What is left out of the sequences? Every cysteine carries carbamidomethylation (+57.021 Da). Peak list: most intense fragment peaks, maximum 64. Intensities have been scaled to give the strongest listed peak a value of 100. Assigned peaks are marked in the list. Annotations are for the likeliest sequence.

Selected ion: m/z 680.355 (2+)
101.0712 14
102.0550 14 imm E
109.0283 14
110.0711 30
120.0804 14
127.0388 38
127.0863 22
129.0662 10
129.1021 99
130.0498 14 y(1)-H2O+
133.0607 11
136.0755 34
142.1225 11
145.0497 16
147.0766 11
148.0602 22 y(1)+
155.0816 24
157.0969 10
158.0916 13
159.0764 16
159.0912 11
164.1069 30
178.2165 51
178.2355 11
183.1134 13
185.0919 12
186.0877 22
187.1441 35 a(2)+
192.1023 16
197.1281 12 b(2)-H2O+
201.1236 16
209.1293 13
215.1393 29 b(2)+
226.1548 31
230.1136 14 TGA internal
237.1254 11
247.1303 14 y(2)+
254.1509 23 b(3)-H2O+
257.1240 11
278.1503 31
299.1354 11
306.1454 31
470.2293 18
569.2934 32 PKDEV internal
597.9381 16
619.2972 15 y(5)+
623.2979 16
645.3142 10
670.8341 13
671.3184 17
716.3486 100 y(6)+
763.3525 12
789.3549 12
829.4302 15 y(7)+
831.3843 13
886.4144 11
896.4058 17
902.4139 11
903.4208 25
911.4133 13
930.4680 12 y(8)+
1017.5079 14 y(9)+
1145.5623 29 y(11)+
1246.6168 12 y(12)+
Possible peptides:
  ITGASTLPKDEVE (firm)
Mods: none; Chemical formula: C58H98N14O23; Calculated monoisotopic mass: 1358.6929 Da; Bonds covered: 9 of 12; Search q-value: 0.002; Neutral mass: 1358.695 Da

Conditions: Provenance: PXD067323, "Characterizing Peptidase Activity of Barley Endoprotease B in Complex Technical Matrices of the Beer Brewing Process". Species listed for the study: Hordeum vulgare subsp. vulgare and Komagataella phaffii. No protease step here; the peptides were measured undigested. The peptide ions were fragmented by HCD; the mass spectrometer was Orbitrap Fusion Lumos.